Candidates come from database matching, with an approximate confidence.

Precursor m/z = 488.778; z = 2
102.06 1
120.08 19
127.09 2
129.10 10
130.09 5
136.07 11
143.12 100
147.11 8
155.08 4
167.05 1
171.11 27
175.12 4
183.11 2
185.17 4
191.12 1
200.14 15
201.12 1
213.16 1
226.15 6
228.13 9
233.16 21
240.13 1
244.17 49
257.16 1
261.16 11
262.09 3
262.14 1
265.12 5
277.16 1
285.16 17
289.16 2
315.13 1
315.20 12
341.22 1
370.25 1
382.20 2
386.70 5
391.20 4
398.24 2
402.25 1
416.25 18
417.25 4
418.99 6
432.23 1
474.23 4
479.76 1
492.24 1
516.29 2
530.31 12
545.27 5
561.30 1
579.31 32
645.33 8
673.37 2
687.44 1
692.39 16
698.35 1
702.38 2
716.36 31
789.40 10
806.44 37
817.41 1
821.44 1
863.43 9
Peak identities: y1 147.11, y2 244.17, y3 315.20, y4 416.25, y5 579.31, y6 692.39, y7 806.44, b2 171.11, b3 285.16, b4 398.24, b5 561.30, y1-H2O 129.10, y1-NH3 130.09, y2-H2O 226.15, y7-NH3 789.40, b6-NH3 645.33, b7-NH3 716.36, a2 143.12, a3 257.16, a4 370.25, p-H2O++ 479.76, internal LN-CO 200.14, internal LN 228.13, internal YT 265.12, internal LY 277.16, internal LNL 341.22, internal NLY 391.20, internal NLYT 492.24, imm. Y 136.07
Peptide call: GLNLYTAPK (confidence 99%)
Monoisotopic mass: 975.5389 Da; Bond coverage: 7 of 8; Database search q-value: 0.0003; Organism: Bacillus subtilis; Observed mass: 975.541 Da; Order not shown by the fragments: G1-L2

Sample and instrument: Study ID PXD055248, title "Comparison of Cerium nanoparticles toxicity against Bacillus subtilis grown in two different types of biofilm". Sampled organism(s): Bacillus subtilis. Sample details: strain: NCIB3610. Proteolytic enzyme: trypsin. The instrument used was Q Exactive.